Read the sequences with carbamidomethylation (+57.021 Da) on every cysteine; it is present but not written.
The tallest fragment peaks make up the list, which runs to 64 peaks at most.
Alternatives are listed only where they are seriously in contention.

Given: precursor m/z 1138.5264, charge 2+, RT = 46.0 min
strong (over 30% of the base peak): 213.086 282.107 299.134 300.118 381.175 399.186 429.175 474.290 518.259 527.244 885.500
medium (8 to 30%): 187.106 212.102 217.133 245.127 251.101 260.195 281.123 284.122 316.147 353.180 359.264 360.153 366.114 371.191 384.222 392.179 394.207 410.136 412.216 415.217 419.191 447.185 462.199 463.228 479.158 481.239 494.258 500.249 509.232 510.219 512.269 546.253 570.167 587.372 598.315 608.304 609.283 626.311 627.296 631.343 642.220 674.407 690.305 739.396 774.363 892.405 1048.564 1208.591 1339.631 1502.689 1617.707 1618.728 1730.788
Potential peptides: {"FPDSVIDYMCYPNSIDVLK": "secure"}
Precursor error: -7.0 ppm
Cleavages seen: 15 of 18
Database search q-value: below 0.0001
Protein match: Glycosyltransferase family 9 (Fjoh_2520, A5FGW3)
Location: 28-46
Observed mass: 2275.038 Da
Order not fixed by the main ion series: F1-P2, P12-N13, L18-K19
Assigned peaks: a2 = 217.133; b2 = 245.127; y2 = 260.195; PNS-H2O internal = 281.123; PDS-H2O internal = 282.107; PNS internal = 299.134; PDS internal = 300.118; SID internal = 316.147; y3 = 359.264; b3 = 360.153; IDY internal = 392.179; PDSV internal = 399.186; DYM internal = 410.136; PNSI internal = 412.216; DSVI internal = 415.217; a4 = 419.191; b4-H2O = 429.175; b4 = 447.185; YPNS internal = 462.199; y4 = 474.290; PDSVI internal = 512.269; a5 = 518.259; PNSID internal = 527.244; b5 = 546.253; DYMC internal = 570.167; y5 = 587.372; PNSIDV internal = 626.311; PDSVID internal = 627.296; y6 = 674.407; b7 = 774.363; y8 = 885.500; y9 = 1048.564; y10 = 1208.591; y11 = 1339.631; y12 = 1502.689; y13 = 1617.707; y14 = 1730.788

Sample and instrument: Sample: Flavobacterium johnsoniae UW101. Experimental condition: strain: UW101; material: soluble fraction; extract: SDS-PAGE gel bands, trypsin digest. Proteins were cut into peptides with trypsin. The data come from Orbitrap Fusion Lumos.